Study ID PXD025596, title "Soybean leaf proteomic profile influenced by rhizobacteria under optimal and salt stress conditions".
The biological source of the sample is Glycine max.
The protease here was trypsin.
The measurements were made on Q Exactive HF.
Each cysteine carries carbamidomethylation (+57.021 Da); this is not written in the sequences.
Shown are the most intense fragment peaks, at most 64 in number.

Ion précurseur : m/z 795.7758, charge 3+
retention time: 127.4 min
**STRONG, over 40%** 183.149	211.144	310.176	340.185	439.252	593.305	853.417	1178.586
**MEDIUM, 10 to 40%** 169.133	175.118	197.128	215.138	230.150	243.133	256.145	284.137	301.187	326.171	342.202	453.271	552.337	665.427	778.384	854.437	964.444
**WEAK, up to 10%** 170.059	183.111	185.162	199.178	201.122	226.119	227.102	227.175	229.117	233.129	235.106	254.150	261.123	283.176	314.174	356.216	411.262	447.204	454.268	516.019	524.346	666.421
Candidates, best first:
  IPLEVLLEATKPVEPYPWYK (90%)
PTMs: none
Chemical formula: C117H177N23O30
Bond coverage: 8 of 19
Source protein: Beta-amylase (LOC100807365, K7LVY9)
Residues: 554-573
Organism: Glycine max
Neutral mass: 2384.306 Da
Peak identities: internal PV-CO 169.133, a2 183.149, internal PV 197.128, internal LL-CO 199.178, internal EV-CO 201.122, b2 211.144, internal LE-CO 215.138, internal EP 227.102, internal LL 227.175, internal EV 229.117, internal TK 230.150, internal PY-CO 233.129, internal LE 243.133, internal PW-CO 256.145, internal PY 261.123, internal ATK-H2O 283.176, internal PW 284.137, internal ATK 301.187, y2 310.176, internal PVE 326.171, internal PLE 340.185, internal LEV 342.202, internal LLE 356.216, internal PLEV 439.252, internal YPW 447.204, b4 453.271, internal KPVE 454.268, a5 524.346, b5 552.337, y4 593.305, b6 665.427, y6 853.417, y7-H2O 964.444, y9 1178.586